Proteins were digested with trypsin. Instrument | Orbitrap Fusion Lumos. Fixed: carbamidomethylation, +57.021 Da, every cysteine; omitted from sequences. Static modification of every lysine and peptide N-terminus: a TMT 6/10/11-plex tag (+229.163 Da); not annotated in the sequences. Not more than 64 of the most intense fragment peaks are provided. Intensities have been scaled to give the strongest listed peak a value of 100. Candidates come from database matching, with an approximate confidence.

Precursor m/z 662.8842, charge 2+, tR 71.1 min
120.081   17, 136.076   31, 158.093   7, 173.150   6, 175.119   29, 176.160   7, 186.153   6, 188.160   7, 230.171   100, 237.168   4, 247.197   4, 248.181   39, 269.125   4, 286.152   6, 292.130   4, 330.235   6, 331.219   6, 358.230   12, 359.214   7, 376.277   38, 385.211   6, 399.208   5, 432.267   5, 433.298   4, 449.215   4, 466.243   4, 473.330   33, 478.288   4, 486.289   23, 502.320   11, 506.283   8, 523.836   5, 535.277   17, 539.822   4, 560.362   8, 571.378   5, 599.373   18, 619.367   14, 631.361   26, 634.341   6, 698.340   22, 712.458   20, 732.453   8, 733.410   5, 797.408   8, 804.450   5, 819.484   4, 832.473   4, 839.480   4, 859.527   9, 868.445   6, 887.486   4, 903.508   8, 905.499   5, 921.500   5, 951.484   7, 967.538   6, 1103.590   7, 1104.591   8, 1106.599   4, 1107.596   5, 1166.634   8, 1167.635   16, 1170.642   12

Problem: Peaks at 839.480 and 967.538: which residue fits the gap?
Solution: They sit 128.058 apart, and that matches glutamine (Q) (residue mass 128.059).

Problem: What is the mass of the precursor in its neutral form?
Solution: 1323.754 Da. Working: subtract the proton mass 1.00728 from the m/z, then multiply by 2.

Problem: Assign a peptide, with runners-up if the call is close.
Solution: QQILFYQR - secure, 99%

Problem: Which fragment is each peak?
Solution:
m/z 120.08: imm(F)
m/z 136.08: imm(Y)
m/z 158.09: y1-NH3+
m/z 175.12: y1+
m/z 230.17: tag ion
m/z 286.15: y2-NH3+
m/z 330.24: a1+
m/z 358.23: b1+
m/z 449.22: y3-NH3+
m/z 466.24: y3+
m/z 486.29: b2+
m/z 571.38: a3+
m/z 599.37: b3+
m/z 712.46: b4+
m/z 839.48: y6+
m/z 859.53: b5+
m/z 967.54: y7+

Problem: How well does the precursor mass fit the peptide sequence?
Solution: The error is +2.7 ppm, given a calculated m/z of 662.8824.

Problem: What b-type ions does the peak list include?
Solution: b1, b2, b3, b4 and b5.

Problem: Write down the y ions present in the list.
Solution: y1, y3, y6 and y7.

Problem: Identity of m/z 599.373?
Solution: The annotation at m/z 599.373 is b3+, which stands for the first 3 residues (QQI), charge 1+.